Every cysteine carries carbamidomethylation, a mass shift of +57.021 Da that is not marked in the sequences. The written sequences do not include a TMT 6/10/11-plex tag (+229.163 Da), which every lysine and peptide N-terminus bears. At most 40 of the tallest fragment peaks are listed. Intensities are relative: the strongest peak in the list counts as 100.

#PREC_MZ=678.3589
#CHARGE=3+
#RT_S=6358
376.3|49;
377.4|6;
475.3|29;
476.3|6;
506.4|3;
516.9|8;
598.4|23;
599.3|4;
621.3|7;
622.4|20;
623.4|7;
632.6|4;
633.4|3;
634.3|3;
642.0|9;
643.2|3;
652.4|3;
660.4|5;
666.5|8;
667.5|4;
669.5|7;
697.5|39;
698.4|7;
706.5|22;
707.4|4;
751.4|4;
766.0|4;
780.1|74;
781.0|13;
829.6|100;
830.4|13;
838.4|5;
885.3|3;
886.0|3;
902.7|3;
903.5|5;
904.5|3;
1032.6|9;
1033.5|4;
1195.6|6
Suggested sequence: LYDPGQEYSEFVK
Chance of being right: 0.99
Mods: only the fixed ones; Formula: C89[13C]8H143N17[15N]2O28; Calculated mass: 2032.0559 Da; Precursor mass error: -0.5 ppm; Explained intensity: 81%; Bond coverage: 8 of 12; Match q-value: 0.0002; Source protein: Rho GTPase-activating protein 29 (ARHGAP29, Q52LW3); Protein positions: 456-468; Measured neutral mass: 2032.055 Da
Fragment annotation: 376.3 -> y1, 377.4 -> y1 isotope, 475.3 -> y2, 476.3 -> y2 isotope, 506.4 -> b2, 516.9 -> b7++, 598.4 -> b8++, 622.4 -> y3, 623.4 -> y3 isotope, 642.0 -> b9++, 697.5 -> b10-H2O++, 706.5 -> b10++, 751.4 -> y4, 780.1 -> b11++, 829.6 -> b12++, 838.4 -> y5, 903.5 -> b6, 904.5 -> b6 isotope, 1032.6 -> b7, 1033.5 -> b7 isotope, 1195.6 -> b8

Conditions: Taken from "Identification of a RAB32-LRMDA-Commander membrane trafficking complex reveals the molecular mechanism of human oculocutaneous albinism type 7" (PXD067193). In terms of species, the sample is from Homo sapiens. The study identifies LRMDA as a Commander (Retriever) binding protein that links Commander to RAB32, and tests its role in melanosome biogenesis and oculocutaneous albinism type 7. GFP-trap interactomes of GFP-LRMDA (wild type and point mutants) versus GFP in RPE1-hTERT cells, and of GFP-VPS26C in MNT1 melanocytes, were quantified with TMT multiplexed proteomics. Digest: trypsin. Ion dissociation was performed by CID. MS2 resolution: low (0.5 m/z tolerance).